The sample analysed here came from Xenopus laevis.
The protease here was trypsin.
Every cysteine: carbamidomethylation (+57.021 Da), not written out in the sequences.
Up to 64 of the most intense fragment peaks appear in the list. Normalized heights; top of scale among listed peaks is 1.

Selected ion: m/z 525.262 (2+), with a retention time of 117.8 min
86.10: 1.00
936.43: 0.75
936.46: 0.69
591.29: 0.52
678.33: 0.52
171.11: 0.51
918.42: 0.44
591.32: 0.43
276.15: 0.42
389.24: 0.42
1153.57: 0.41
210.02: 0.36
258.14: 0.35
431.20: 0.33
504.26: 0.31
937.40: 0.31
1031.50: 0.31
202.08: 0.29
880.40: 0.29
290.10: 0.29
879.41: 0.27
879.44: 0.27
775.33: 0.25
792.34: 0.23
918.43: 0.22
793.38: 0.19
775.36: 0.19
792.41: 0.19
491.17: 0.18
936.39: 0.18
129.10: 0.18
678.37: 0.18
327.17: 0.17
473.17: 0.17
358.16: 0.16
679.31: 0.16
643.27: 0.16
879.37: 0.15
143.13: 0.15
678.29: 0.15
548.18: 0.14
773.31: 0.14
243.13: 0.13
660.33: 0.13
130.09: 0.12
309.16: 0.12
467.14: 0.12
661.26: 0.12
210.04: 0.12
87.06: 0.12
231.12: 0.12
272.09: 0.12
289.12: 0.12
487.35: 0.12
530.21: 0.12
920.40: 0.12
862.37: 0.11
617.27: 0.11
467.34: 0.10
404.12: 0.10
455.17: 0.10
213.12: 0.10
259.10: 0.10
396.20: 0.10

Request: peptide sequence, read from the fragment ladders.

Precursor at m/z 525.262 and 2+, hence neutral mass 1048.509 Da.

y ladder, read from the C-terminal end, beginning with water plus a proton (19.018):
y2 276.15: +257.13 = a mass that would fit A + W, or E + K, or R + T
y3 389.24: +113.09 = L/I
y4 504.26: +115.02 = D
y5 591.29: +87.03 = S
y6 678.33: +87.04 = S
y8 879.41: +201.08 = a mass that would fit N + S
y9 936.43: +57.02 = G
The whole peptide (MH+) lies 113.09 above the last y ion, matching L/I

The b-ion series, read from the N-terminus, with a start of 1.007 (one proton):
b2 171.11: +170.10 = a mass that would fit A + V, or G + L/I
b3 258.14: +87.03 = S
b? 661.26: +403.12 = a gap of unknown composition
Remainder from the last b ion to MH+ minus water: 370.25 = a gap of unknown composition

Across the two ladders, b 258.14 to the complement of y 678.33: 114.05 = N

The steps fix LGSNSSDL<gap 257.13>, where a mass stands for residues that they leave open. Mass does not tell L from I, so L stands for either.

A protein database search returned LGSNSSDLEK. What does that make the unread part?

257.13 = EK (calculated 257.138)
Whole peptide: calculated 1048.504 Da, measured 1048.509.

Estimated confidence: 99%
Fragment matches: imm. L/I 86.10, y(9) 936.43, y(5) 591.29, y(6) 678.33, b(2) 171.11, y(9)-H2O 918.42, y(2) 276.15, y(3) 389.24, b(3) 258.14, y(8)-H2O^2 431.20, y(4) 504.26, internal SN 202.08, internal SSD 290.10, y(8) 879.41, y(7)-NH3 775.33, y(7) 792.34, internal DLE 358.16, b(7)-H2O 643.27, internal LE 243.13, y(6)-H2O 660.33, y(1)-NH3 130.09, b(7) 661.26, imm. N 87.06, internal SSD-H2O 272.09, internal SNS 289.12, y(8)-NH3 862.37, internal GSN 259.10